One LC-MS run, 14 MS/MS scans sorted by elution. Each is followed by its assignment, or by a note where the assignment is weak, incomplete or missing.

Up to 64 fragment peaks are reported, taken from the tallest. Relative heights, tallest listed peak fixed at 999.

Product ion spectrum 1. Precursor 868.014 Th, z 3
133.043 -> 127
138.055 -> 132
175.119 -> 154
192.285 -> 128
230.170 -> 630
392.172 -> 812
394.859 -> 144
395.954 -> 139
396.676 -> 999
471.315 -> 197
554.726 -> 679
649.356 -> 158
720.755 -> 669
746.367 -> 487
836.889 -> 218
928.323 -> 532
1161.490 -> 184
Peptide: [TMT6plex]-LQC[Carbamidomethyl]N[Deamidated]GENDC[Carbamidomethyl]GDNSDERDC[Carbamidomethyl]GR isolated at M+1, probability 0.90
Mods: a TMT 6/10/11-plex tag on the N-terminus, carbamidomethylation on C3, deamidation on N4, carbamidomethylation on C9 and carbamidomethylation on C18
Molecular formula: C93[13C]4H154N33[15N]O44S3
Calculated mass: 2600.0125 Da
Backbone bonds with an ion: 7 of 19
Residues the ladder does not order: L1-Q2, C3-N4, G5-D8, C9-D11, N12-D14, E15-D17, C18-G19
Annotated peaks: y1 175.119, y3 392.172, y6++ 396.676, y9++ 554.726, y12++ 720.755, y16++ 928.323, b2 471.315, b4 746.367, b8 1161.490, imm. C(cam) 133.043, intact tag 230.170

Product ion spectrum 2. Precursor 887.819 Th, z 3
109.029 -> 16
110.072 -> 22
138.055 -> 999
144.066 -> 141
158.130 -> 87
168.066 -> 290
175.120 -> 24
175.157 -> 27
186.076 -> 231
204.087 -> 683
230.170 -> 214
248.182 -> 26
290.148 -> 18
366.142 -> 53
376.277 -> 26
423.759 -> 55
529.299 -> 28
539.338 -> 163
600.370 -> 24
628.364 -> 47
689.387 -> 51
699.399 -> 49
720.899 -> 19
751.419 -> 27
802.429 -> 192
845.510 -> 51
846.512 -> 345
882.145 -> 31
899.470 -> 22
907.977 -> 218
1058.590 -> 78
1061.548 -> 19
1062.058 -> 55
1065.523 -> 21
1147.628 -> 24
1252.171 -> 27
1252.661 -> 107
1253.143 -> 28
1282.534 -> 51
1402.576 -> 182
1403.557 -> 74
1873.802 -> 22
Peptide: [TMT6plex]-SGK[TMT6plex]DPN[Deamidated]HYRPEGLPDK[TMT6plex]Y, probability 0.40; [TMT6plex]-SGK[TMT6plex]DPNHYRPEGLPDK[TMT6plex]Y isolated at M+1, probability 0.30
Annotated peaks, assuming the first: y2 539.338, y4 751.419, y8 1147.628, y11++ 802.429, b4 846.512, b4++ 423.759, b6 1058.590, b12++ 899.470, b15++ 1062.058, p-NH3+++ 882.145, imm. H 110.072, intact tag 230.170

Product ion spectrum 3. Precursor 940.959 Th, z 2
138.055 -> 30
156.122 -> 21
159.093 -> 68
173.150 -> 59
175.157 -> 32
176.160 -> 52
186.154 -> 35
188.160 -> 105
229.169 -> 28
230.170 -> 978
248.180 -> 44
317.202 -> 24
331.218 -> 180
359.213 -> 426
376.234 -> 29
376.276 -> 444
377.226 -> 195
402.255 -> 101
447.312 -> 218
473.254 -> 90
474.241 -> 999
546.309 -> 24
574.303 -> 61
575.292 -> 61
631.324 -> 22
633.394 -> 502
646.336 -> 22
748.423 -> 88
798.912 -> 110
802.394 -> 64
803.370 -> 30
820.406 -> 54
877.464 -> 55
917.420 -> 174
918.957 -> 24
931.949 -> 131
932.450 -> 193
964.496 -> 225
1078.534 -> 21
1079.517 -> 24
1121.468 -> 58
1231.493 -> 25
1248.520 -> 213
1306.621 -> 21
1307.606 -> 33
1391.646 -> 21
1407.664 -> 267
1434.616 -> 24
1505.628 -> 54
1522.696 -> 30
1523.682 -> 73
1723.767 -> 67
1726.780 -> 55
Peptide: [TMT6plex]-ENTGGNN[Deamidated]SEDWAK[TMT6plex], probability 0.75; [TMT6plex]-EN[Deamidated]TGGNNSEDWAK[TMT6plex], probability 0.15; [TMT6plex]-ENTGGN[Deamidated]NSEDWAK[TMT6plex], probability 0.10
Annotated peaks, assuming the first: y1 376.276, y2 447.312, y3 633.394, y4 748.423, y5 877.464, y6 964.496, y7 1079.517, y10 1307.606, y12 1522.696, b1 359.213, b2 473.254, b3 574.303, b4 631.324, b6 802.394, b7 917.420, b10 1248.520, b11 1434.616, b12 1505.628, y6-NH3++ 474.241, y11-NH3 1391.646, b10-NH3 1231.493, a1 331.218, a3 546.309, p-H2O++ 931.949, p-NH3++ 932.450, imm. W 159.093, intact tag 230.170

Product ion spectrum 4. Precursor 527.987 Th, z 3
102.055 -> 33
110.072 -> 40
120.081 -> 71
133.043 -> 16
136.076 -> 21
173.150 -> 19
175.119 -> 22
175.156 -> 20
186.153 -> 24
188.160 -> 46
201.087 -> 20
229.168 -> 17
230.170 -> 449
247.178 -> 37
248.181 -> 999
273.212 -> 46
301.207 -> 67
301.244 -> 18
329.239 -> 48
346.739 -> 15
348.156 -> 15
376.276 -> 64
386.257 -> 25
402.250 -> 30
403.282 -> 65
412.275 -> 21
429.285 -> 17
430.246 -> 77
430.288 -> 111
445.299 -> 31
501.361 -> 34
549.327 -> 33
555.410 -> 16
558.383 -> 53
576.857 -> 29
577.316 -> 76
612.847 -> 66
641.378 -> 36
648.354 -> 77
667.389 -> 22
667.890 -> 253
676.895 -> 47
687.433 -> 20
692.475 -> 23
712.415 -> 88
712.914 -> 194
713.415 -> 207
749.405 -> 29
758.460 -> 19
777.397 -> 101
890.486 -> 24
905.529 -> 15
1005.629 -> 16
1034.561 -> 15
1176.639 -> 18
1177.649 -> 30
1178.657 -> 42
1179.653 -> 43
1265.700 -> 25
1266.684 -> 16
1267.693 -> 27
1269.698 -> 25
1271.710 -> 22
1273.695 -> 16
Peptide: [TMT6plex]-AEFAERTVAK[TMT6plex] isolated at M+2, probability 0.90
Mods: a TMT 6/10/11-plex tag on the N-terminus and a TMT 6/10/11-plex tag on K10
Molecular formula: C65[13C]8H120N16[15N]2O20
Calculated mass: 1578.9135 Da
Backbone bonds with an ion: 6 of 9
Residues the ladder does not order: R6-A9
Annotated peaks: y1 376.276, b1 301.207, b2 430.246, b3 577.316, b4 648.354, b5 777.397, y2-NH3 430.288, a1 273.212, a2 402.250, a3 549.327, a5 749.405, imm. E 102.055, imm. F 120.081, intact tag 230.170

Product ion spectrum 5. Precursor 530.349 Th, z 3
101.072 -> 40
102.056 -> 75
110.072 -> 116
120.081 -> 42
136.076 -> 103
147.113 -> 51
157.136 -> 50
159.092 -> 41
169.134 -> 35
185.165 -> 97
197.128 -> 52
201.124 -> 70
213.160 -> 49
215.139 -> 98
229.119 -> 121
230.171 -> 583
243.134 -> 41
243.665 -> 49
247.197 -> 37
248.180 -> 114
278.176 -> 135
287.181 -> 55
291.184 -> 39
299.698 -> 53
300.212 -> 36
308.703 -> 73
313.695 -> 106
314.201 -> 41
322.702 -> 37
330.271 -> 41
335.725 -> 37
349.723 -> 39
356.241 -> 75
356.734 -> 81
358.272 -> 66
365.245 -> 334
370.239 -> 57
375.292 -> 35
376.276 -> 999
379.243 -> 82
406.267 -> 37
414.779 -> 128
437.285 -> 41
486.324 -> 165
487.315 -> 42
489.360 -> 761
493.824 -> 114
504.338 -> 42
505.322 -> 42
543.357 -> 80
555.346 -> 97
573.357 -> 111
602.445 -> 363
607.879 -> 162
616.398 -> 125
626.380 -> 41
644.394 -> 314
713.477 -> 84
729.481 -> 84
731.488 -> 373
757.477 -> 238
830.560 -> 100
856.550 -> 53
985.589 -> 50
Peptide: unassigned

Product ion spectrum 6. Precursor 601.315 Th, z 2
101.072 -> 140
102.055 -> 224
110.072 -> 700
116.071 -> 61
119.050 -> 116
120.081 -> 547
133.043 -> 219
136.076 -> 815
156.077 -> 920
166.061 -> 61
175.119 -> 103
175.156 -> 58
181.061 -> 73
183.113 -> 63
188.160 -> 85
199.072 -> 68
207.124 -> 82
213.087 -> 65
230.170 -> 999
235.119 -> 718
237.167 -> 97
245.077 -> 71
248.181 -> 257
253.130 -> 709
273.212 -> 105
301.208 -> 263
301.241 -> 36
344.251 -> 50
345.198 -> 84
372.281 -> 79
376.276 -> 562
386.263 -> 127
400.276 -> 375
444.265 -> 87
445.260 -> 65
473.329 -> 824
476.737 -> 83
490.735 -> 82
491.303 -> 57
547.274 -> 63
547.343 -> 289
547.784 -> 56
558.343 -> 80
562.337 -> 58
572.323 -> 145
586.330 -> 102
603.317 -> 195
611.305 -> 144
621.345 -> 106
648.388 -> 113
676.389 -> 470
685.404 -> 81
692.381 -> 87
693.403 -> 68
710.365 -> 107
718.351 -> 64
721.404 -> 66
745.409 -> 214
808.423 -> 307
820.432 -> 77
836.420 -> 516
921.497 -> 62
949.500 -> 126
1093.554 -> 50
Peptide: [TMT6plex]-AVFEC[Carbamidomethyl]LPH, probability 0.99
Mods: a TMT 6/10/11-plex tag on the N-terminus and carbamidomethylation on C5
Molecular formula: C52[13C]4H85N12[15N]O14S
Calculated mass: 1200.6164 Da
Backbone bonds with an ion: 7 of 7
Residues the ladder does not order: none
Annotated peaks: y1 156.077, y2 253.130, b1 301.208, b2 400.276, b3 547.343, b4 676.389, b5 836.420, b6 949.500, y2-H2O 235.119, a1 273.212, a2 372.281, a4 648.388, a5 808.423, imm. E 102.055, imm. H 110.072, imm. F 120.081, imm. C(cam) 133.043, intact tag 230.170

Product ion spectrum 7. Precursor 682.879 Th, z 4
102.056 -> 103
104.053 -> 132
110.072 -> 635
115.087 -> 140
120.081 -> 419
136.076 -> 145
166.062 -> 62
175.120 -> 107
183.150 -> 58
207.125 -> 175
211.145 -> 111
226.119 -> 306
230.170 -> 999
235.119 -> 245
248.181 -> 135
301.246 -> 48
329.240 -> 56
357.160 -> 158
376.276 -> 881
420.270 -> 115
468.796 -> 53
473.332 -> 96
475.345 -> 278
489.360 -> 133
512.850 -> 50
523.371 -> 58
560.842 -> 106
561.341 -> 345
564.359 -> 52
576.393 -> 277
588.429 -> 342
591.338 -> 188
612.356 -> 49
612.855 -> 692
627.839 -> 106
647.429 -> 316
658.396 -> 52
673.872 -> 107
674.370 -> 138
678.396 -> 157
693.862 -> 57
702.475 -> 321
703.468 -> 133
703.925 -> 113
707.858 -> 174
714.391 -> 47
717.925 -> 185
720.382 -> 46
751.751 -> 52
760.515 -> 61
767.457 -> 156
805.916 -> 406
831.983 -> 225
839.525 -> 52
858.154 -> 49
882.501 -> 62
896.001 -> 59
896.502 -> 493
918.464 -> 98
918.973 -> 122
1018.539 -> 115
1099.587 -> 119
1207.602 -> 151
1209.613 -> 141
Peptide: [TMT6plex]-SLEVMGATVHC[Carbamidomethyl]PVPQMIASLK[TMT6plex] isolated at M+2, probability 0.98
Mods: a TMT 6/10/11-plex tag on the N-terminus, carbamidomethylation on C11 and a TMT 6/10/11-plex tag on K21
Molecular formula: C114[13C]8H206N28[15N]2O33S3
Calculated mass: 2725.4735 Da
Backbone bonds with an ion: 11 of 20
Residues the ladder does not order: S1-V4, M5-T8, V9-H10, P12-V13, P14-Q15
Annotated peaks: y1 376.276, y2 489.360, y3 576.393, y4 647.429, y5 760.515, b4 658.396, b8 1018.539, b10++ 627.839, b11++ 707.858, b13++ 805.916, b15++ 918.464, y14-H2O++ 896.502, internal C[Carbamidomethyl]PV 357.160, imm. E 102.056, imm. M 104.053, imm. H 110.072, intact tag 230.170, b15++ iso1 918.973

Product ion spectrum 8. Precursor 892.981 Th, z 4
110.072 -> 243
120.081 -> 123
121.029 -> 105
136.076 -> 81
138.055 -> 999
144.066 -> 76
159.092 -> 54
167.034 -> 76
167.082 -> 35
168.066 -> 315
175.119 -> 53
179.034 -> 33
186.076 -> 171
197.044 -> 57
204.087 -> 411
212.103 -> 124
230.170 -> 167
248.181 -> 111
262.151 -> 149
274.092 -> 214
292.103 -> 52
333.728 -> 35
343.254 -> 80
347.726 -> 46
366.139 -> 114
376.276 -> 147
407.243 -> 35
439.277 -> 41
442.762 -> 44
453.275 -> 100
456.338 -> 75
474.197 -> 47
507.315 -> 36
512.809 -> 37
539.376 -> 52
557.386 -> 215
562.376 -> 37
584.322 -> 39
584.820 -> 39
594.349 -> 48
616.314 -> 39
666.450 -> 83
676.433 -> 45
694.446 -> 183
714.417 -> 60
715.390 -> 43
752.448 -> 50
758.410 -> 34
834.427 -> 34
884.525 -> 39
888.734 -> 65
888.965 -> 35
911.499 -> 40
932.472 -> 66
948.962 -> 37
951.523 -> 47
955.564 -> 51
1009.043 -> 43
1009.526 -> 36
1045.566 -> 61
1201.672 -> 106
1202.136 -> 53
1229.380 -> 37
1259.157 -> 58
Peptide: [TMT6plex]-GLQWVADISSSGGSTYYADSVK[TMT6plex]GRFTISR isolated at M+2, probability 0.60
Annotated peaks: y1 175.119, y2 262.151, b4 714.417, b6 884.525, imm. F 120.081, imm. Y 136.076, imm. W 159.092, intact tag 230.170

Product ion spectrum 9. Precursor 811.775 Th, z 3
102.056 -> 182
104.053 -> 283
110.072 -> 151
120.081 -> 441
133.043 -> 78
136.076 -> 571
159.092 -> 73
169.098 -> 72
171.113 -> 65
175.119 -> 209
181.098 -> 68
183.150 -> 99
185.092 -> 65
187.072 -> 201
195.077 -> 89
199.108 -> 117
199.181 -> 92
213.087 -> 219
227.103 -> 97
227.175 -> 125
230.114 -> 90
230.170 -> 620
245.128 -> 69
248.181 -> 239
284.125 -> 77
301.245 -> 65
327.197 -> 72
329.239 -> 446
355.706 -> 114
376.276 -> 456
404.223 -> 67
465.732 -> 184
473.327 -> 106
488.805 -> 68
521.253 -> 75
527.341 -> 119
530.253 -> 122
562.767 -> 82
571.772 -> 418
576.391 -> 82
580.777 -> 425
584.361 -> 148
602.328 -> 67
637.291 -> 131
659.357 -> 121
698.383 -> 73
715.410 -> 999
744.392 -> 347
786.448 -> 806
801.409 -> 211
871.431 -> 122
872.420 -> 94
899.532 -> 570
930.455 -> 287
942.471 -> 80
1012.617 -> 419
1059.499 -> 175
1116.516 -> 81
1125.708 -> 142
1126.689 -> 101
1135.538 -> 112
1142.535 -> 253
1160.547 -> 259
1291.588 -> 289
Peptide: [TMT6plex]-VPTGC[Carbamidomethyl]GEQ[Deamidated]TM[Oxidation]ILLAPTLAASR isolated at M+1, probability 0.90
Mods: a TMT 6/10/11-plex tag on the N-terminus, carbamidomethylation on C5, deamidation on Q8 and oxidation on M10
Molecular formula: C101[13C]4H179N26[15N]O34S2
Calculated mass: 2431.2654 Da
Backbone bonds with an ion: 15 of 20
Residues the ladder does not order: P2-T3, P15-L17, A18-S20
Annotated peaks: y1 175.119, y4 404.223, y7 715.410, y8 786.448, y9 899.532, y10 1012.617, y11 1125.708, b1 329.239, b3 527.341, b4 584.361, b5 744.392, b6 801.409, b7 930.455, b8 1059.499, b9 1160.547, y2-NH3 245.128, y7-NH3 698.383, b9-H2O 1142.535, a1 301.245, internal AP 169.098, internal PT-CO 171.113, internal PT-H2O 181.098, internal GE 187.072, internal PT 199.108, internal IL-CO 199.181, internal IL 227.175, internal AAS 230.114, imm. E 102.056, imm. M 104.053, imm. C(cam) 133.043, intact tag 230.170

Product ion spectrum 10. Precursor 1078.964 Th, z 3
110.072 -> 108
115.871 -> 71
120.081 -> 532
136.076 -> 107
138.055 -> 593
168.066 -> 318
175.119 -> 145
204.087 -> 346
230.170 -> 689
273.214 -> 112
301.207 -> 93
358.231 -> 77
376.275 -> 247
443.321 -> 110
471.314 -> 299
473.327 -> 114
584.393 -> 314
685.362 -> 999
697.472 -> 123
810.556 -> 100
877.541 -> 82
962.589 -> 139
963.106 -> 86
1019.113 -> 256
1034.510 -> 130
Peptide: [TMT6plex]-AGLLLLSSPDK[TMT6plex]VTIGLLPWDGPGEGLR isolated at M+2, probability 0.90
Mods: a TMT 6/10/11-plex tag on the N-terminus and a TMT 6/10/11-plex tag on K11
Molecular formula: C143[13C]8H248N34[15N]2O41
Calculated mass: 3231.8637 Da
Backbone bonds with an ion: 10 of 26
Residues the ladder does not order: S7-T13, I14-G15, L16-D20, G21-L26
Annotated peaks: y1 175.119, y7 685.362, b1 301.207, b2 358.231, b3 471.314, b4 584.393, b5 697.472, b6 810.556, b13++ 877.541, b15++ 962.589, a1 273.214, a3 443.321, intact tag 230.170

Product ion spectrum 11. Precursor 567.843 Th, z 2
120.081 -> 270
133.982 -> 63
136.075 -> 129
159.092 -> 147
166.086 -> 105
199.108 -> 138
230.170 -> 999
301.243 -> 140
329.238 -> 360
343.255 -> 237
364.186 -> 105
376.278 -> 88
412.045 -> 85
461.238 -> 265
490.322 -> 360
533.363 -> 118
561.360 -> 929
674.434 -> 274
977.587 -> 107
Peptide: [TMT6plex]-IFAIPPTF, probability 0.99
Mods: a TMT 6/10/11-plex tag on the N-terminus
Molecular formula: C55[13C]4H88N9[15N]O12
Calculated mass: 1133.6688 Da
Backbone bonds with an ion: 6 of 7
Residues the ladder does not order: P6-T7
Annotated peaks: y1 166.086, y3 364.186, y4 461.238, b1 343.255, b2 490.322, b3 561.360, a3 533.363, internal PT 199.108, imm. F 120.081, intact tag 230.170

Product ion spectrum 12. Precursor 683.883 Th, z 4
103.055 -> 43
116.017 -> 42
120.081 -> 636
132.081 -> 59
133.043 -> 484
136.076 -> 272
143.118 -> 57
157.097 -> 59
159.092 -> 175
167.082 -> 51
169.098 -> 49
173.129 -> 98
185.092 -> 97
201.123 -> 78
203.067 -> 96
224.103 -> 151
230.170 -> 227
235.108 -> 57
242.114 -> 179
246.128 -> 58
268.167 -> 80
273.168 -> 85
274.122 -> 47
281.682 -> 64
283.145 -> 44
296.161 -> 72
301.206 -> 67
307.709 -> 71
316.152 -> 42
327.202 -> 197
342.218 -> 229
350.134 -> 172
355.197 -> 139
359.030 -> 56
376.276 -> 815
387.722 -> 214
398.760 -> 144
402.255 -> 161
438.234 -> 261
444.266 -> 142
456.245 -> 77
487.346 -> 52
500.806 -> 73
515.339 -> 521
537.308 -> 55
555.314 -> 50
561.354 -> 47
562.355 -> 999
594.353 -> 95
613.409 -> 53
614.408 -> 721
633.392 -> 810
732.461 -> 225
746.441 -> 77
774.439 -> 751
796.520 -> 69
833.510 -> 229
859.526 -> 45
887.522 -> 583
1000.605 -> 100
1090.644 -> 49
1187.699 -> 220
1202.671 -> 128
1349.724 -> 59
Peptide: [TMT6plex]-ATLVC[Carbamidomethyl]LISDFYPSSLTVAWK[TMT6plex] isolated at M+3, probability 0.99
Mods: a TMT 6/10/11-plex tag on the N-terminus, carbamidomethylation on C5 and a TMT 6/10/11-plex tag on K20
Molecular formula: C122[13C]8H203N25[15N]2O34S
Calculated mass: 2728.4916 Da
Backbone bonds with an ion: 14 of 19
Residues the ladder does not order: S8-D9, Y11-L15
Annotated peaks: y1 376.276, y2 562.355, y2++ 281.682, y3 633.392, y4 732.461, y5 833.510, b1 301.206, b2 402.255, b3 515.339, b4 614.408, b5 774.439, b6 887.522, b7 1000.605, b9 1202.671, b10 1349.724, y2-NH3++ 273.168, a3 487.346, a5 746.441, a6 859.526, internal PS-CO 157.097, internal PS-H2O 167.082, internal IS-CO 173.129, internal PS 185.092, internal IS 201.123, internal SD 203.067, internal C[Carbamidomethyl]L-CO 246.128, internal C[Carbamidomethyl]L 274.122, internal ISD 316.152, internal SDF 350.134, imm. F 120.081, imm. C(cam) 133.043, imm. Y 136.076, imm. W 159.092, intact tag 230.170

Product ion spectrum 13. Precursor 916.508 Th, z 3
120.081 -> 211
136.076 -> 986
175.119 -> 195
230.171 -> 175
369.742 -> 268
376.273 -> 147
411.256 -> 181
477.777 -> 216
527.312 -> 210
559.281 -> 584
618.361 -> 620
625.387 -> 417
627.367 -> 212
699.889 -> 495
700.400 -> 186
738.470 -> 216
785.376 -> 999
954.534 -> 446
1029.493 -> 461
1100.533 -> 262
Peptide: [TMT6plex]-ANPLLTDVVTYLVALM[Oxidation]PEPSAER isolated at M+3, probability 0.90
Mods: a TMT 6/10/11-plex tag on the N-terminus and oxidation on M16
Molecular formula: C120[13C]4H203N28[15N]O38S
Calculated mass: 2743.4669 Da
Backbone bonds with an ion: 6 of 22
Residues the ladder does not order: A1-L4, T6-D7, V8-M16, P17-E18, P19-E22
Annotated peaks: y1 175.119, y5 559.281, y7 785.376, b4 625.387, b5 738.470, b7 954.534, imm. Y 136.076, intact tag 230.171

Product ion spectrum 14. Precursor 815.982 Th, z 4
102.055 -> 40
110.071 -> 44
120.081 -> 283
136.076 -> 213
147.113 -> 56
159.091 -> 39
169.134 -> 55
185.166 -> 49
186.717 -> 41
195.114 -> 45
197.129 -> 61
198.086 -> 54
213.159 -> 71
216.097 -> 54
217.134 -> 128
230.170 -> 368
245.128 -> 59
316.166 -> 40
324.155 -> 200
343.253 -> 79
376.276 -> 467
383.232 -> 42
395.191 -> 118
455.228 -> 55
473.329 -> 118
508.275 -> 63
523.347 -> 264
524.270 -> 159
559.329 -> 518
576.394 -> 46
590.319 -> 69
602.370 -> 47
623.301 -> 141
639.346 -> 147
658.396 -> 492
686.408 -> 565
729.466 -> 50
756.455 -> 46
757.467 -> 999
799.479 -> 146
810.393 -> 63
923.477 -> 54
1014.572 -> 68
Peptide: [TMT6plex]-ITDVVPPEAIDELTVLVLVNTIYFK[TMT6plex] isolated at M+1, probability 0.90
Mods: a TMT 6/10/11-plex tag on the N-terminus and a TMT 6/10/11-plex tag on K25
Molecular formula: C148[13C]8H253N29[15N]2O43
Calculated mass: 3258.8773 Da
Backbone bonds with an ion: 8 of 24
Residues the ladder does not order: T2-D3, P6-V19, N20-I22
Annotated peaks: y1 376.276, y2 523.347, y3 686.408, y6 1014.572, b1 343.253, b3 559.329, b4 658.396, b5 757.467, a5 729.466, internal VP-CO 169.134, internal VL-CO 185.166, internal PP 195.114, internal VP 197.129, internal NT-H2O 198.086, internal VL 213.159, internal NT 216.097, internal PPE 324.155, internal PPEA 395.191, internal PPEAI 508.275, internal PPEAID 623.301, imm. E 102.055, imm. F 120.081, imm. Y 136.076, intact tag 230.170

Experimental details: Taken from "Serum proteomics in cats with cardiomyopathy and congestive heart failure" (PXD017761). Biological source: Felis catus. Sample details: material: serum. Proteins were subjected to digestion with trypsin. Mass spectrometer used: Q Exactive.